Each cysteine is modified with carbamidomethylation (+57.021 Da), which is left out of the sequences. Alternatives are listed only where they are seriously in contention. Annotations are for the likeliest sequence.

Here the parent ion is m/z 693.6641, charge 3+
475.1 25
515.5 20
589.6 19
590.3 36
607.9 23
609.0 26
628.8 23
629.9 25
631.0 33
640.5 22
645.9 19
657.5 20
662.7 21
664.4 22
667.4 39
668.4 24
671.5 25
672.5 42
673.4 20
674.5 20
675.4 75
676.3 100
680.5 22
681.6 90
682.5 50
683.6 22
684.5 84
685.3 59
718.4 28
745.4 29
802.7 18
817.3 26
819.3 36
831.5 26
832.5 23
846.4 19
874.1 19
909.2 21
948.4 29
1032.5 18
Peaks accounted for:
m/z 475.1: y5
m/z 590.3: y6
m/z 718.4: y7
m/z 819.3: y8
m/z 948.4: y9
m/z 846.4: b8
m/z 1032.5: b9
m/z 631.0: b11++
m/z 681.6: b12++
m/z 745.4: b13++
m/z 831.5: b15++
m/z 672.5: b12-H2O++
Best match: ADKPASLYWVETQDGGDAR
ID confidence: 99%
Alternative assignments: n/a
Mods: none
Theoretical neutral mass: 2077.9705 Da
Precursor mass error: -0.0 ppm
Cleavages seen: 8 of 18
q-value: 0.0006
Organism: Ceratopteris richardii
Measured neutral mass: 2077.970 Da

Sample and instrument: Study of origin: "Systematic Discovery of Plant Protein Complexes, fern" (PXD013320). The sample originates from Ceratopteris richardii. The sample: run type: fraction series; material: frond extract; extract: native extract, size exclusion chromatography. Digestion protease: trypsin. Instrument | Orbitrap Fusion. Fragment m/z values are accurate only to about 0.5.